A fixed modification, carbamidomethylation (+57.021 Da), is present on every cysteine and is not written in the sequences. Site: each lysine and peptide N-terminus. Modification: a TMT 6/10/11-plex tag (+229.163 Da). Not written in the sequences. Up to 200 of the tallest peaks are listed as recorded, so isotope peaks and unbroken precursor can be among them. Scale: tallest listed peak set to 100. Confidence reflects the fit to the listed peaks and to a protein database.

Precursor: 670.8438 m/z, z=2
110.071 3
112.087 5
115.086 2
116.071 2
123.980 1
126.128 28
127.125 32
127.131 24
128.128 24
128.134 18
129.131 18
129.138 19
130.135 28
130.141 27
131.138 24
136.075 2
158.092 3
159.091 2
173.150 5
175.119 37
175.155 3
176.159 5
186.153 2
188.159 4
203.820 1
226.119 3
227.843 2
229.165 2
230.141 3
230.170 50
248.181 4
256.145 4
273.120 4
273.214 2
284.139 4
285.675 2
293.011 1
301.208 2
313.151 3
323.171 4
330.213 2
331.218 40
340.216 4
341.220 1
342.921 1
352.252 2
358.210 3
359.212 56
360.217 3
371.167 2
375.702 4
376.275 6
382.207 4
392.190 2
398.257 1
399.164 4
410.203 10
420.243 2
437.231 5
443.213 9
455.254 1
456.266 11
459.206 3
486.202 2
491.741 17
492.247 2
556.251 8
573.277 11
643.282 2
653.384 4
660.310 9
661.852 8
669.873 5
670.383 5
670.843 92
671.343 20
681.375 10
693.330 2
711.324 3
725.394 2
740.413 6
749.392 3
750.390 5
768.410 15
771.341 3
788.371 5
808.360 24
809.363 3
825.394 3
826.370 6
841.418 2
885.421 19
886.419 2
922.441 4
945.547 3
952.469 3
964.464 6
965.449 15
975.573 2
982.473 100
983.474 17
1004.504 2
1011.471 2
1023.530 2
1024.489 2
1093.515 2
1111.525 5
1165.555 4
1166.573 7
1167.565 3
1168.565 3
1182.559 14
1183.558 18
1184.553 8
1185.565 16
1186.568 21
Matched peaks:
175.12: y_1
573.28: y_4
660.31: y_5
788.37: y_6
885.42: y_7
443.21: y_7^2
982.47: y_8
491.74: y_8^2
359.21: b_1
456.27: b_2
681.38: b_4
768.41: b_5
1166.57: b_8
158.09: y_1-NH3
273.12: y_2-NH3
556.25: y_4-NH3
643.28: y_5-NH3
771.34: y_6-NH3
964.46: y_8-H2O
965.45: y_8-NH3
331.22: a_1
653.38: a_4
740.41: a_5
670.84: precursor^2
226.12: internal PQ
256.15: internal PW-CO
284.14: internal PW
313.15: internal PQS
323.17: internal PPQ
399.16: internal PWD
410.20: internal PPQS
112.09: Imm-R-NH3
159.09: Imm-W
230.17: cleaved tag
126.13: reporter
127.13: reporter
127.13: reporter
128.13: reporter
128.13: reporter
129.13: reporter
129.14: reporter
130.14: reporter
130.14: reporter
131.14: reporter
360.22: b_1 13C
492.25: y_8^2 13C
671.34: precursor^2 13C
886.42: y_7 13C
983.47: y_8 13C
Peptide: EPPQSPWDR [very strong, 99%]
Mods: only the fixed ones | Chemical formula: C57[13C]4H90N15[15N]O18 | Explained intensity: 76% | Organism: Homo sapiens | Neutral mass: 1339.673 Da | Termini: one end was not made by the enzyme | Residues whose order the peaks leave open: P6-D8

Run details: Species sampled: Homo sapiens. Experimental condition: material: vitreous humor. The enzyme used for digestion was trypsin. The instrument in this experiment was Orbitrap Exploris 480; ions were fragmented by HCD.